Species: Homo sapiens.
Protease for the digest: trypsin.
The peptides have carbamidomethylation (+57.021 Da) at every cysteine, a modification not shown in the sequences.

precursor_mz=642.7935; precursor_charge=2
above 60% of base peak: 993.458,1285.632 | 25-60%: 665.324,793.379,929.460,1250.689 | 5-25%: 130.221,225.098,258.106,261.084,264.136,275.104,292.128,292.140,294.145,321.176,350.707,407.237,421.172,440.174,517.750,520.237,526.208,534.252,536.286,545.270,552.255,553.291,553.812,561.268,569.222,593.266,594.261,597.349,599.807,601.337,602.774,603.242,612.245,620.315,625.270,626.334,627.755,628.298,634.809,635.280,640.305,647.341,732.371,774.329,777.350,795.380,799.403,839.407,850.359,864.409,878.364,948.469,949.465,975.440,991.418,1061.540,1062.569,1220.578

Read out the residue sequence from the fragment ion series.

The neutral mass of the precursor (m/z 642.7935, 2+) is 1283.572 Da.

y series | from C-terminus | start H2O + H+ (19.018):
y2 294.145: +275.127 = maybe F + Q, or K + M(+15.99); order not shown
y3 407.237: +113.092 = L/I
y5 665.324: +258.087 = possibly E + E
y6 793.379: +128.055 = Q
y7 864.409: +71.030 = A
y8 993.458: +129.049 = E
MH+ minus the last y ion: 291.12 = maybe Q + Y; order not shown

Series: b; read from: N-terminus; start: a proton (1.007):
b2 292.128: +291.121 = maybe Q + Y; order not shown
b3 421.172: +129.044 = E
b? 878.364: +457.192 = a gap (residues unknown)
MH+ minus water minus the last b ion: 388.21 = a gap (residues unknown)

Putting the steps together: (291.121 Da)EAQ(258.087 Da)L(275.127 Da). This is not a full sequence. L is written for L/I.

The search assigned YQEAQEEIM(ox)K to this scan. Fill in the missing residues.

The gap of 291.121 is YQ, calculated 291.122.
The gap of 258.087 is EE, calculated 258.085.
The gap of 275.127 is M(ox)K, calculated 275.130.
Calculated mass 1283.570 Da; observed 1283.572 Da.

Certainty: secure
Assigned peaks: 264.14 [a2]; 275.10 [b2-NH3]; 292.13 [b2]; 294.15 [y2]; 407.24 [y3]; 421.17 [b3]; 552.26 [y9-H2O²⁺]; 561.27 [y9²⁺]; 603.24 [b5-NH3]; 665.32 [y5]; 793.38 [y6]; 850.36 [a7]; 864.41 [y7]; 878.36 [b7]; 929.46 [y8-CH4SO]; 975.44 [y8-H2O]; 991.42 [b8]; 993.46 [y8]